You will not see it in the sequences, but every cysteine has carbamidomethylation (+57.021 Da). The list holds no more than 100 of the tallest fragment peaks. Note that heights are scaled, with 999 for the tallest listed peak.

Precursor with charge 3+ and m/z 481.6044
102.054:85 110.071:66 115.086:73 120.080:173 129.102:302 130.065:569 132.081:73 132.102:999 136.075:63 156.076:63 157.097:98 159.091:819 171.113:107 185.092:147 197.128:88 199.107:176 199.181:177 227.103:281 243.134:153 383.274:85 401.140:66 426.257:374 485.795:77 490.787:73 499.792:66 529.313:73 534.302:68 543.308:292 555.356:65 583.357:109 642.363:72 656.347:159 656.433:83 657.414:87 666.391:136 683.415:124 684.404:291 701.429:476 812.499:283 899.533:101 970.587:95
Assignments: 132.102 is y1 +L, 383.274 is b3 +IIR, 583.357 is b5 +EA, 684.404 is b6 +T, 812.499 is b7 +K, 499.792 is b8++ +W, 543.308 is b9++ +S, 243.134 is y2-H2O, 666.391 is b6-H2O, 490.787 is b8-H2O++, 534.302 is b9-H2O++, 199.181 is a2, 157.097 is internal SP-CO, 185.092 is internal SP, 199.107 is internal PE-CO, 227.103 is internal PE, 102.054 is E immonium, 159.091 is W immonium
Best candidate: IIREATKWSPEL
ID confidence: 99%
Precursor error: -1.1 ppm
Backbone bonds with an ion: 7 of 11

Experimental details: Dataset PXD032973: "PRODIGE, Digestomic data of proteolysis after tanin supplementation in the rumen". Sample species: Medicago x varia. The peptides were not produced by a protease digestion step.